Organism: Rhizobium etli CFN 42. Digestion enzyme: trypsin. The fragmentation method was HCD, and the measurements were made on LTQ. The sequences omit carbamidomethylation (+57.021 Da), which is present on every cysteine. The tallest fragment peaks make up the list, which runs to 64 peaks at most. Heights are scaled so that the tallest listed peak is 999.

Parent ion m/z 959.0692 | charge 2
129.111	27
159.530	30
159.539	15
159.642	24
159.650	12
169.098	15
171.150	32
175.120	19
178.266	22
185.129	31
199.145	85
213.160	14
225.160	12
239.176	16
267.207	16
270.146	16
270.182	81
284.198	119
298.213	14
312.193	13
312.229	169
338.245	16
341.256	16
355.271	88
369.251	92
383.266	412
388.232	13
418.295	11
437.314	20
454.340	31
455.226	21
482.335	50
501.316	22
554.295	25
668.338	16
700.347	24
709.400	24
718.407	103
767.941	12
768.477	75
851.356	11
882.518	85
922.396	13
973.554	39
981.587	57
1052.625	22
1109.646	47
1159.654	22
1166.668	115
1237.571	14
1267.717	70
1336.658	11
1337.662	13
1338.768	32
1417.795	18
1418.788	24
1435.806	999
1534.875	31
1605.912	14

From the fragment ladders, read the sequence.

The 2+ precursor ion, m/z 959.0692, has neutral mass 1916.124 Da.

y series read C-terminus first; origin at water plus a proton (19.018):
y1 175.120: +156.102 = R
y? 388.232: +213.112 = perhaps G + R, or N + V (order unknown)
y? 501.316: +113.084 = L/I
y? 768.477: +267.161 = residues not identified by this step
y? 882.518: +114.041 = N
y? 981.587: +99.069 = V
y? 1052.625: +71.038 = A
y? 1109.646: +57.021 = G
y? 1166.668: +57.022 = G
y? 1267.717: +101.049 = T
y? 1435.806: +168.089 = perhaps A + P (order unknown)
y? 1534.875: +99.069 = V
y? 1605.912: +71.037 = A
Whole peptide (MH+) minus the last y ion: 311.22 = residues not identified by this step

b ladder, starting at 1.007 for a proton, read from the N-terminus:
b2 199.145: +198.138 = possibly V + V
b3 312.229: +113.084 = L/I
b4 383.266: +71.037 = A
b5 482.335: +99.069 = V

That gives {198.138}LAV{168.089}TGGAVN{267.161}L{213.112}R; these steps do not settle the rest. Read L as L or I.

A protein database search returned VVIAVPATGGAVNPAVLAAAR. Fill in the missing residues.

198.138 = VV (calculated 198.137)
168.089 = PA (calculated 168.090)
267.161 = PAV (calculated 267.158)
213.112 = AAA (calculated 213.111)
Whole peptide: calculated 1916.121 Da, measured 1916.124.

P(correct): 99%
Identified fragments:
- y1, 175.120
- y4, 388.232
- y5, 501.316
- y8, 768.477
- y9, 882.518
- y10, 981.587
- y11, 1052.625
- y12, 1109.646
- y13, 1166.668
- y14, 1267.717
- y16, 1435.806
- y16 2+, 718.407
- y17, 1534.875
- y17 2+, 767.941
- y18, 1605.912
- b2, 199.145
- b3, 312.229
- b4, 383.266
- b5, 482.335
- y16-H2O, 1417.795
- y16-NH3, 1418.788
- y16-H2O 2+, 709.400
- a2, 171.150
- a4, 355.271
- a5, 454.340
- int. PA, 169.098
- int. IA, 185.129
- int. VI, 213.160
- int. PAT, 270.146
- int. VIA, 284.198
- int. PATGGA, 455.226